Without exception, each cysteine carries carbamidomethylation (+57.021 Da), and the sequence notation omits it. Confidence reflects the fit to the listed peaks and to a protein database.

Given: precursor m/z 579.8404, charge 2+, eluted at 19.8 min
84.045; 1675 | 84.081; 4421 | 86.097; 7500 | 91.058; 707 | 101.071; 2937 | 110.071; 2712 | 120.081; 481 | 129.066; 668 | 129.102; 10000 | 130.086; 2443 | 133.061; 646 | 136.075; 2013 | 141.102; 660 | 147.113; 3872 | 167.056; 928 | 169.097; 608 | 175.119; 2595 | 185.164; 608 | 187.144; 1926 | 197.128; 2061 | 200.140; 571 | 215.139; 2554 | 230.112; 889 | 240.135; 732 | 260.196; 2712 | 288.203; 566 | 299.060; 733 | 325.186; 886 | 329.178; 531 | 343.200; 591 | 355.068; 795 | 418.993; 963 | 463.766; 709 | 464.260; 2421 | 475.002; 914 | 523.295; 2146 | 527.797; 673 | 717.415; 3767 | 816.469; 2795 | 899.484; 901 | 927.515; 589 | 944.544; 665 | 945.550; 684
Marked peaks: 147.113 = y1; 260.196 = y2; 717.415 = y6; 816.469 = y7; 944.544 = y8; 523.295 = y9^2; 215.139 = b2; 343.200 = b3; 899.484 = b8; 129.102 = y1-H2O; 130.086 = y1-NH3; 927.515 = y8-NH3; 463.766 = y8-H2O^2; 464.260 = y8-NH3^2; 197.128 = b2-H2O; 325.186 = b3-H2O; 187.144 = a2; 230.112 = internal-TQ; 84.045 = immonium E-H2O; 84.081 = immonium K-NH3; 86.097 = immonium L/I; 101.071 = immonium Q; 945.550 = y8 M+1
Peptide: LTQVAEKEIK 0.99
Modified residues: none
Explained intensity: 76%
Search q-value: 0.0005
Protein match: DNA damage-binding protein 1 (A0A7M7LMT6)
Precursor neutral mass: 1157.666 Da

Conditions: Organism of origin: Nasonia vitripennis. Digestion of the proteins employed trypsin. The instrument used was Q Exactive HF.